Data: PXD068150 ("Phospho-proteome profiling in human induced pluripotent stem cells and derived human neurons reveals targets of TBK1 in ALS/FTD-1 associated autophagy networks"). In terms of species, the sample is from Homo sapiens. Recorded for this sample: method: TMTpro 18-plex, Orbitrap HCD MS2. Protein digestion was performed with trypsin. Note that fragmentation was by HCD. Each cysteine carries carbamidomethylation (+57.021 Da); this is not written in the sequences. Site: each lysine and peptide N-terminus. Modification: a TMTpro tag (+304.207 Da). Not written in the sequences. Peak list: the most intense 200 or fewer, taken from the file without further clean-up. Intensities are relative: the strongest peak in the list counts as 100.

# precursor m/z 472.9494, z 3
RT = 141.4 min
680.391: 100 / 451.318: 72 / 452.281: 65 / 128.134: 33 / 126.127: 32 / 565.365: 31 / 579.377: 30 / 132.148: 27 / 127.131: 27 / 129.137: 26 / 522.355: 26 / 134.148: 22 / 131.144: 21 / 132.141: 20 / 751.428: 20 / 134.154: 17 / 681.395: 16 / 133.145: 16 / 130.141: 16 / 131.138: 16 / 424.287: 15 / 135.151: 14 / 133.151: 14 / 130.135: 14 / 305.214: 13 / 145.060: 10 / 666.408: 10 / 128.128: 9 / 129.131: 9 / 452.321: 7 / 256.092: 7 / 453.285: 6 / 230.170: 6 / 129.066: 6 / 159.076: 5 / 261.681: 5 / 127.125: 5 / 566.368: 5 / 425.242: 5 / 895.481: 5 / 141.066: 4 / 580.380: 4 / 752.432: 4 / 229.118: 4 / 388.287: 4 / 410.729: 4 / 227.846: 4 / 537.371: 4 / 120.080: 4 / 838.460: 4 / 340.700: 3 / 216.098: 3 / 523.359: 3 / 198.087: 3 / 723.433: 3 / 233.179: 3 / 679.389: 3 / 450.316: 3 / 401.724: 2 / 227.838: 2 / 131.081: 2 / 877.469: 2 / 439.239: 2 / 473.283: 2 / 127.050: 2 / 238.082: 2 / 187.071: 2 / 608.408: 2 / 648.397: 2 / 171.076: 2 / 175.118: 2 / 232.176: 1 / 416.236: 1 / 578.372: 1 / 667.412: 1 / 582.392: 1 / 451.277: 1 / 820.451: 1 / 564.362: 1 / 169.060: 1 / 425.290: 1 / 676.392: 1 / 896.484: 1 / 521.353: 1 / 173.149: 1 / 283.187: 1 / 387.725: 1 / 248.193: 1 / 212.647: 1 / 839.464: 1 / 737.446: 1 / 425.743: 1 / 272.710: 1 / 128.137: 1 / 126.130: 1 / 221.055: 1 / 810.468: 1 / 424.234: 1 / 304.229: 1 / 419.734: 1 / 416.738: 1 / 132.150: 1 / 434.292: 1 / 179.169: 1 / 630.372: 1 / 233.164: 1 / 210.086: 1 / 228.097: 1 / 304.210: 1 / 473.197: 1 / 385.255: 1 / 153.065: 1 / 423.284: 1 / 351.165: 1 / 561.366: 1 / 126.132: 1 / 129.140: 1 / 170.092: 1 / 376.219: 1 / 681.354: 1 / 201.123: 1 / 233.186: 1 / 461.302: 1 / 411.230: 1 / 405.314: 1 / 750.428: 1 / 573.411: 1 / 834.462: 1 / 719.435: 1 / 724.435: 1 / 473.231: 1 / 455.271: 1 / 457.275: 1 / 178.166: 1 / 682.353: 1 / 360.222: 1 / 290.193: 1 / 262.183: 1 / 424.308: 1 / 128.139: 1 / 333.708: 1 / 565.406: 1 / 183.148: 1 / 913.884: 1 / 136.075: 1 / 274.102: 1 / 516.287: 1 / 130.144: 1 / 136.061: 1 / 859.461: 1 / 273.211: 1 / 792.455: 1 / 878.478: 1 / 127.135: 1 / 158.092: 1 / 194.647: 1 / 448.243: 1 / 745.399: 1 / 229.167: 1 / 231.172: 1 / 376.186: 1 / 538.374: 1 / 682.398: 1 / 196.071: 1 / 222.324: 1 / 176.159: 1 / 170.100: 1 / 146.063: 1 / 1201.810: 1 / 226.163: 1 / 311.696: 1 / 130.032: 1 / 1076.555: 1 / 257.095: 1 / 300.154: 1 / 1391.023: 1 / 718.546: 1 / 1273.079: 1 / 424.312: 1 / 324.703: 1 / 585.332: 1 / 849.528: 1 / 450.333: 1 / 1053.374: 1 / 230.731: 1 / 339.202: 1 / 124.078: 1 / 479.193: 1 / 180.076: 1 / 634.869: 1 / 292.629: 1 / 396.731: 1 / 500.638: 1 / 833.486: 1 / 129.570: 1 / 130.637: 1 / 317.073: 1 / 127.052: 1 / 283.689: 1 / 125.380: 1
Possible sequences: {"FLDASGAK": "near certain, 99%"}
Mods: only the fixed ones
Chemical formula: C52[13C]14H107N11[15N]4O18
Mass error: -0.4 ppm
Intensity explained: 89%
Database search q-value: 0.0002
Observed mass: 1415.826 Da
Order not fixed by the main ion series: none
Peak labels:
- immonium F, 120.080
- reporter, 126.127
- reporter, 126.130
- reporter, 126.132
- int(SG-H2O), 127.050
- reporter, 127.125
- reporter, 127.131
- reporter, 127.135
- reporter, 128.128
- reporter, 128.134
- reporter, 128.137
- reporter, 128.139
- int(GA), 129.066
- reporter, 129.131
- reporter, 129.137
- reporter, 129.140
- reporter, 130.135
- reporter, 130.141
- reporter, 130.144
- int(AS-CO), 131.081
- reporter, 131.138
- reporter, 131.144
- reporter, 132.141
- reporter, 132.148
- reporter, 132.150
- reporter, 133.145
- reporter, 133.151
- reporter, 134.148
- reporter, 134.154
- reporter, 135.151
- int(AS-H2O), 141.066
- int(SG), 145.060
- int(SG) iso1, 146.063
- int(AS), 159.076
- int(DA), 187.071
- int(ASG-H2O), 198.087
- int(LD-CO), 201.123
- int(ASG), 216.098
- y1^2+, 226.163
- int(LD), 229.118
- int(DAS-H2O), 256.092
- int(DAS-H2O) iso1, 257.095
- y2^2+, 261.681
- y2^2+ iso1, 262.183
- int(DAS), 274.102
- y3^2+, 290.193
- int(LDA), 300.154
- cleaved tag, 305.214
- y4-H2O^2+, 324.703
- y4^2+, 333.708
- y5-H2O^2+, 360.222
- a1, 424.287
- y1-NH3, 434.292
- y1, 451.318
- b1, 452.281
- y1 iso1, 452.321
- b1 iso1, 453.285
- y2, 522.355
- y2 iso1, 523.359
- a2, 537.371
- a2 iso1, 538.374
- y3-H2O, 561.366
- b2, 565.365
- b2 iso1, 566.368
- y3, 579.377
- y3 iso1, 580.380
- y4-H2O, 648.397
- y4, 666.408
- y4 iso1, 667.412
- b3, 680.391
- b3 iso1, 681.395
- b3 iso2, 682.398
- y5-H2O, 719.435
- a4, 723.433
- a4 iso1, 724.435
- y5, 737.446
- b4, 751.428
- b4 iso1, 752.432
- a5, 810.468
- b5-H2O, 820.451
- y6-H2O, 834.462
- b5, 838.460
- b5 iso1, 839.464
- b6-H2O, 877.469
- b6-H2O iso1, 878.478
- b6, 895.481
- b6 iso1, 896.484